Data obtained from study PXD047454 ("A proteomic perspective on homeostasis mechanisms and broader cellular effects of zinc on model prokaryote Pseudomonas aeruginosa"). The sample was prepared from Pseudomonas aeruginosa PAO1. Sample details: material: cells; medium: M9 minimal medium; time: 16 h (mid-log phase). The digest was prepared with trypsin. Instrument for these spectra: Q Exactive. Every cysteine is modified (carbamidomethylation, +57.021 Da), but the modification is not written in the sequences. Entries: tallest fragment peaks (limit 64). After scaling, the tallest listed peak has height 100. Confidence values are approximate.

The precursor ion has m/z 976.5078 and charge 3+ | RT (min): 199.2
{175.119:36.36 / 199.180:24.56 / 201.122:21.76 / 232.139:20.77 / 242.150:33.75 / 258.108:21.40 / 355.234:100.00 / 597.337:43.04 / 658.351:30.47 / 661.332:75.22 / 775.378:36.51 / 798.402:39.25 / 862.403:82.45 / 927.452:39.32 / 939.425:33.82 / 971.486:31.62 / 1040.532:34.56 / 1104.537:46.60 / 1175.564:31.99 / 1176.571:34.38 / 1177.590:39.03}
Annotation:
175.119	y1
199.180	a2
201.122	int(LS)
242.150	int(LQ)
258.108	int(QE)
355.234	b3
597.337	y5-CH4SO
661.332	y5
775.378	y6
862.403	y7
927.452	y8-CH4SO
1040.532	y9-CH4SO
1104.537	y9
1175.564	y10
1176.571	y10 M+1
Best match: LLQLSTLDLQQEIQEALESNPM(+15.99)LER
Confidence: 90%
Modified residues: oxidation on M22
Chemical formula: C125H211N33O45S
Precursor mass error: +2.0 ppm
Share of listed intensity explained: 77%
Bond coverage: 7 of 24
Species: Pseudomonas aeruginosa